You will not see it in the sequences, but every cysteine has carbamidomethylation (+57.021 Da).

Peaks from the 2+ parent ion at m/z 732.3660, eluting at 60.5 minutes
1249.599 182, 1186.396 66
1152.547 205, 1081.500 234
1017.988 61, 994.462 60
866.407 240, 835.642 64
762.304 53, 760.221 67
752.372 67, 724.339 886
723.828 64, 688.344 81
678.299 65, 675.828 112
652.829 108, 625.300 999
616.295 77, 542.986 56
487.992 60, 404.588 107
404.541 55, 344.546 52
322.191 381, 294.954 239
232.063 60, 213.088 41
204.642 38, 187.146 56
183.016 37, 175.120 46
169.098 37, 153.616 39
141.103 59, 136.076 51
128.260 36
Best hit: LTPASQNDLSDFR
Probability correct: 99%
Modifications: none
Formula: C62H98N18O23
Theoretical neutral mass: 1462.7052 Da
Mass error: +8.3 ppm
Share of listed intensity explained: 54%
Backbone bonds with an ion: 9 of 12
Protein: Taperin (TPRN, Q4KMQ1)
Species: Homo sapiens
Measured neutral mass: 1462.717 Da
Matched peaks: int(PA-CO) at 141.103 | int(PA) at 169.098 | y_1+ at 175.120 | a_2+ at 187.146 | y_2+ at 322.191 | y_11-H2O++ at 616.295 | y_11++ at 625.300 | y_12++ at 675.828 | y_6+ at 752.372 | y_7+ at 866.407 | y_8+ at 994.462 | y_9+ at 1081.500 | y_10+ at 1152.547 | y_11+ at 1249.599

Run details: Biological source: Homo sapiens. Precursors were fragmented using HCD.